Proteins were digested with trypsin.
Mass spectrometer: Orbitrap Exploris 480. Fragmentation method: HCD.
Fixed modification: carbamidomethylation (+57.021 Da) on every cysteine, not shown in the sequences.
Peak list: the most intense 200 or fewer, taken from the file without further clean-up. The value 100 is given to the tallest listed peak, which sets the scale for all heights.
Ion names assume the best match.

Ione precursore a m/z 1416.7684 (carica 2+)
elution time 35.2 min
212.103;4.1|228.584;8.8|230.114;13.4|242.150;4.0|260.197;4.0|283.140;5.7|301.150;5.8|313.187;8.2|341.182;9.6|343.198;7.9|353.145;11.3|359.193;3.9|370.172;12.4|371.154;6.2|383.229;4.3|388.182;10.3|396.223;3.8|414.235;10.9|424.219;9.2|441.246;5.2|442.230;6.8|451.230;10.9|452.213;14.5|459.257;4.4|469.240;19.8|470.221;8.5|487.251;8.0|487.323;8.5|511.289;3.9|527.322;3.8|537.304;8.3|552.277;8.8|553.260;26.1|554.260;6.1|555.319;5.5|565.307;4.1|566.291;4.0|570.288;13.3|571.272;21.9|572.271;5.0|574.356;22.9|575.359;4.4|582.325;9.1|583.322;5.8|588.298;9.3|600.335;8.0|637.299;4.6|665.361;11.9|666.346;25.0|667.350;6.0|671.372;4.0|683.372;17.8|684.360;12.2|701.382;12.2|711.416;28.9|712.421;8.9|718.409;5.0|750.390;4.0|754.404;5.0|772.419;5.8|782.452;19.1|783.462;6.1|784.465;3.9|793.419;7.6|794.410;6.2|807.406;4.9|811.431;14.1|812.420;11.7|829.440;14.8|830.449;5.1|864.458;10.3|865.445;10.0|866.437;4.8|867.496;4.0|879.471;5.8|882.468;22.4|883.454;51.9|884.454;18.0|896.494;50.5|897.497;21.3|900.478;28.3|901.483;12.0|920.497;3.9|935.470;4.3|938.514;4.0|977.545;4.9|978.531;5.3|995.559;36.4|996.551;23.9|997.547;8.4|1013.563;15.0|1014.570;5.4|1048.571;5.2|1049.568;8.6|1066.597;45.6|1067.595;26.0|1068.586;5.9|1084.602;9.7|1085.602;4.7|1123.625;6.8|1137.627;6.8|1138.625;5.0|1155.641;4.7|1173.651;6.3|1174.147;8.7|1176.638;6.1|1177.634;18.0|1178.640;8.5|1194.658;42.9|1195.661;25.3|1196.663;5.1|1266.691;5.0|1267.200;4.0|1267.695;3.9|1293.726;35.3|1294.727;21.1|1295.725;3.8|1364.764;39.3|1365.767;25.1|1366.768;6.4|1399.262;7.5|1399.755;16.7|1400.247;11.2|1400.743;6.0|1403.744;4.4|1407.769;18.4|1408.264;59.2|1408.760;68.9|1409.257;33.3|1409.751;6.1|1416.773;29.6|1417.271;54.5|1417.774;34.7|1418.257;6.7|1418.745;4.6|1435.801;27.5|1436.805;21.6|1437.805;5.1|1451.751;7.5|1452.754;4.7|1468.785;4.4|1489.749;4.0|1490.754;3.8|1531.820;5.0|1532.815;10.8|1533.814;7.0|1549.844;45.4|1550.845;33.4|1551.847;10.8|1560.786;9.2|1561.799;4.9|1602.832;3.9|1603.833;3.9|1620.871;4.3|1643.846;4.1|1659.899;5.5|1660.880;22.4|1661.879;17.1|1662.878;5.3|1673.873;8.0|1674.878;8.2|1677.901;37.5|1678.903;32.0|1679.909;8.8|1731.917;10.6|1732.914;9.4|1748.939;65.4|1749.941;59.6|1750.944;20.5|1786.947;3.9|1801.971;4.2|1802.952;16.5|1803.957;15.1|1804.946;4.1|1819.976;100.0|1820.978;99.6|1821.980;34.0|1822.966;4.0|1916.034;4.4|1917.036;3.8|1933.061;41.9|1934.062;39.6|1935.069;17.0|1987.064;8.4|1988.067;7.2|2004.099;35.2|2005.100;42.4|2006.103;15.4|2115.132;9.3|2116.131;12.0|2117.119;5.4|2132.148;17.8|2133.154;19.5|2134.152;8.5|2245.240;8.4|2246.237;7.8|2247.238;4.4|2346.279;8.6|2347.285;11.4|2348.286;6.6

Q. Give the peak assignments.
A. 260.197 is y2 +LK; 487.323 is y4 +NI; 574.356 is y5 +S; 711.416 is y6 +H; 782.452 is y7 +A; 896.494 is y8 +N; 995.559 is y9 +V; 1066.597 is y10 +A; 1194.658 is y11 +Q; 1293.726 is y12 +V; 1364.764 is y13 +A; 1435.801 is y14 +A; 718.409 is y14^2+; 1549.844 is y15 +N; 1677.901 is y16 +Q; 1748.939 is y17 +A; 1819.976 is y18 +A; 1933.061 is y19 +I; 2004.099 is y20 +A; 2132.148 is y21 +Q; 2245.240 is y22 +L; 2346.279 is y23 +T; 1173.651 is y23^2+; 1266.691 is y25^2+ +SV; 230.114 is b2 +QT; 301.150 is b3 +A; 388.182 is b4 +S; 487.251 is b5 +V; 588.298 is b6 +T; 701.382 is b7 +L; 829.440 is b8 +Q; 900.478 is b9 +A; 1013.563 is b10 +I; 1084.602 is b11 +A; 1155.641 is b12 +A; 1468.785 is b15 +QNA; 879.471 is y8-NH3; 977.545 is y9-H2O; 978.531 is y9-NH3; 1049.568 is y10-NH3; 1176.638 is y11-H2O; 1177.634 is y11-NH3; 1531.820 is y15-H2O; 1532.815 is y15-NH3; 1659.899 is y16-H2O; 1660.880 is y16-NH3; 1731.917 is y17-NH3; 1801.971 is y18-H2O; 1802.952 is y18-NH3; 1916.034 is y19-NH3; 1987.064 is y20-NH3; 2115.132 is y21-NH3; 212.103 is b2-H2O; 283.140 is b3-H2O; 370.172 is b4-H2O; 371.154 is b4-NH3; 469.240 is b5-H2O; 470.221 is b5-NH3; 570.288 is b6-H2O; 571.272 is b6-NH3; 683.372 is b7-H2O; 684.360 is b7-NH3; 811.431 is b8-H2O; 812.420 is b8-NH3; 882.468 is b9-H2O; 883.454 is b9-NH3; 1137.627 is b12-H2O; 1451.751 is b15-NH3; 1620.871 is b17-H2O; 459.257 is a5; 1407.769 is parent-H2O^2+; 1408.264 is parent-NH3^2+; 1416.773 is parent^2+; 242.150 is internal LQ; 313.187 is internal LQA; 343.198 is internal TLQ; 359.193 is internal TASV; 414.235 is internal TLQA; 572.271 is b6-NH3 isotope; 575.359 is y5 isotope; 712.421 is y6 isotope; 783.462 is y7 isotope; 784.465 is y7 2nd isotope; 830.449 is b8 isotope; 884.454 is b9-NH3 isotope; 897.497 is y8 isotope; 901.483 is b9 isotope; 1014.570 is b10 isotope; 1067.595 is y10 isotope; 1085.602 is b11 isotope; 1138.625 is b12-H2O isotope; 1174.147 is y23^2+ isotope; 1178.640 is y11-NH3 isotope; 1195.661 is y11 isotope; 1196.663 is y11 2nd isotope; 1267.200 is y25^2+ isotope; 1267.695 is y25^2+ 2nd isotope; 1294.727 is y12 isotope; 1295.725 is y12 2nd isotope; 1365.767 is y13 isotope; 1366.768 is y13 2nd isotope; 1408.760 is parent-NH3^2+ isotope; 1409.257 is parent-NH3^2+ 2nd isotope; 1409.751 is parent-NH3^2+ 3rd isotope; 1417.271 is parent^2+ isotope; 1417.774 is parent^2+ 2nd isotope; 1436.805 is y14 isotope; 1437.805 is y14 2nd isotope; 1452.754 is b15-NH3 isotope; 1533.814 is y15-NH3 isotope; 1550.845 is y15 isotope; 1551.847 is y15 2nd isotope; 1661.879 is y16-NH3 isotope; 1662.878 is y16-NH3 2nd isotope; 1678.903 is y16 isotope; 1679.909 is y16 2nd isotope; 1732.914 is y17-NH3 isotope; 1749.941 is y17 isotope; 1750.944 is y17 2nd isotope; 1803.957 is y18-NH3 isotope; 1804.946 is y18-NH3 2nd isotope; 1820.978 is y18 isotope; 1821.980 is y18 2nd isotope; 1917.036 is y19-NH3 isotope; 1934.062 is y19 isotope; 1935.069 is y19 2nd isotope; 1988.067 is y20-NH3 isotope; 2005.100 is y20 isotope; 2006.103 is y20 2nd isotope; 2116.131 is y21-NH3 isotope; 2117.119 is y21-NH3 2nd isotope; 2133.154 is y21 isotope; 2134.152 is y21 2nd isotope; 2246.237 is y22 isotope; 2247.238 is y22 2nd isotope; 2347.285 is y23 isotope; 2348.286 is y23 2nd isotope

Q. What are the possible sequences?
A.
1) QTASVTLQAIAAQNAAVQAVNAHSNILK (prob. 0.99)

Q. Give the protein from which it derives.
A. MICOS complex subunit MIC60 (IMMT, Q16891), residues 230 to 257.

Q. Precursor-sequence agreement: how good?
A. Calc. m/z 1416.7700, error -1.1 ppm.

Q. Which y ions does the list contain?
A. y2, y4, y5, y6, y7, y8, y9, y10, y11, y12, y13, y14, y15, y16, y17, y18, y19, y20, y21, y22, y23 and y25.